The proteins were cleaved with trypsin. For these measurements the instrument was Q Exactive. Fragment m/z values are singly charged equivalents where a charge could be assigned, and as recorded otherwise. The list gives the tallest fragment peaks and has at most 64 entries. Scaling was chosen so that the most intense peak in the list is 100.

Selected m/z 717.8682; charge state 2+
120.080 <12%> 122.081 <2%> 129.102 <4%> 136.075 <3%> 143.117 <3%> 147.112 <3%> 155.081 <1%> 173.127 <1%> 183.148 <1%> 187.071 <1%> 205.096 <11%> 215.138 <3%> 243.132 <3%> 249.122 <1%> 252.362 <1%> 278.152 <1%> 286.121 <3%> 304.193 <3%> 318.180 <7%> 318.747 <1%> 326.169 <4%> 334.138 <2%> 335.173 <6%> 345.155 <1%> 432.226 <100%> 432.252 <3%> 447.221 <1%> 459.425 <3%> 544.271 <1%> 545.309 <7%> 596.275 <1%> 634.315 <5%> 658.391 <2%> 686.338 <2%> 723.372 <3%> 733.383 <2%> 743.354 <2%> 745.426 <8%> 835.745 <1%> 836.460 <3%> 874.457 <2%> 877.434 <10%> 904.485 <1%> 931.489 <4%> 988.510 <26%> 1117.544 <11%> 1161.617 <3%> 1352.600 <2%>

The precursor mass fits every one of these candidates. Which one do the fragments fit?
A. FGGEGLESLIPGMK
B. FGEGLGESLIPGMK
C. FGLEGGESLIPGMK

It is C, FGLEGGESLIPGMK.

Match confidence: near certain
Peak assignments: imm. F (120.080), y1-H2O+ (129.102), y1+ (147.112), internal PG (155.081), internal EG (187.071), b2+ (205.096), internal LE-CO (215.138), internal LE (243.132), y2+ (278.152), internal PGM (286.121), b3+ (318.180), y3+ (335.173), y4+ (432.226), b4+ (447.221), y5+ (545.309), y6+ (658.391), y7+ (745.426), y8+ (874.457), y9+ (931.489), y10+ (988.510), y11+ (1117.544)